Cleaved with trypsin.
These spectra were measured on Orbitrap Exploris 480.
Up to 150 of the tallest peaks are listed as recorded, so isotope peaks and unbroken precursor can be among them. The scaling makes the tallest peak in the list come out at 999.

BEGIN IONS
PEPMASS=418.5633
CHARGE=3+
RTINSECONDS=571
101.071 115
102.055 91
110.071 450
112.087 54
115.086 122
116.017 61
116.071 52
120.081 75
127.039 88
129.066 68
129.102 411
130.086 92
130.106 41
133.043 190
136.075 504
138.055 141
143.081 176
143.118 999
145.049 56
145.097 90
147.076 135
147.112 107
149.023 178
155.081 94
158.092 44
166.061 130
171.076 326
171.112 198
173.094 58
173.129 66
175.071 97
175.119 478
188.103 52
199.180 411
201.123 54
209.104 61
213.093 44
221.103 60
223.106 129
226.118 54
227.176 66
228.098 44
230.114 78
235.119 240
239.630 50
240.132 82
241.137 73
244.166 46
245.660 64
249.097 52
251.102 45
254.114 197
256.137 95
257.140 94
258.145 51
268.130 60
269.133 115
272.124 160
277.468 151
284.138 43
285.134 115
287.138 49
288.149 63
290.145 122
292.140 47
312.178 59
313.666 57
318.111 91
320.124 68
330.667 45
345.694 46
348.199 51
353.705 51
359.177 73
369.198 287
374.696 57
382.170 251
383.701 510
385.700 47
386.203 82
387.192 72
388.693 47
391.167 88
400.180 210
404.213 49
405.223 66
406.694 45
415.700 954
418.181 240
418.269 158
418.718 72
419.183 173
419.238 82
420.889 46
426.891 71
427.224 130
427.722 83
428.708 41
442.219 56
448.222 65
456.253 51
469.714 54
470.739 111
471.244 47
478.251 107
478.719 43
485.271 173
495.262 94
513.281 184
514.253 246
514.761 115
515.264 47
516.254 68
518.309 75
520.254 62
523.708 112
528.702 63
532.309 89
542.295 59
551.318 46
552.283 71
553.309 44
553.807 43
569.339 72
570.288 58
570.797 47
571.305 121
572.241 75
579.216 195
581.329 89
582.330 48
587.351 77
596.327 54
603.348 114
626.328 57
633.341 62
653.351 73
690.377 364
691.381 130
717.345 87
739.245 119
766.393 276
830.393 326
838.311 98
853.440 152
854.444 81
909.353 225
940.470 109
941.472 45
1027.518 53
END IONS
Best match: LLSSYSAKQEK
Assignment confidence: 99%
Modified residues: none; Chemical formula: C55H92N14O19; Calculated mass: 1252.6663 Da; Share of listed intensity explained: 21%; Bond coverage: 9 of 10; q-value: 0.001; Precursor neutral mass: 1252.668 Da; Order taken from the database: Q9-E10
What each peak is: [(136.075, "immonium Y"), (199.180, "a2"), (129.102, "y1-H2O"), (690.377, "y6"), (514.253, "y9++"), (853.440, "y7"), (691.381, "y6 isotope"), (427.224, "y7++"), (101.071, "immonium Q"), (603.348, "y5"), (470.739, "y8++"), (940.470, "y8"), (147.112, "y1"), (130.086, "y1-NH3"), (102.055, "immonium E"), (532.309, "y4"), (427.722, "y7++ isotope"), (386.203, "y3-H2O"), (854.444, "y7 isotope"), (227.176, "b2"), (258.145, "y2-H2O"), (404.213, "y3"), (570.797, "y10++"), (471.244, "y8++ isotope"), (345.694, "y6++"), (941.472, "y8 isotope"), (130.106, "y1-H2O isotope")]
Likely co-fragmented peptide: LPHAVC[Carbamidomethyl]C[Carbamidomethyl]EDR, 3+, precursor 419.52. Ions: y1 175.119, y2 290.145, b3 348.199, b4 419.238, b5 518.309, y4 579.216, y5 739.245, y6 838.311, y7 909.353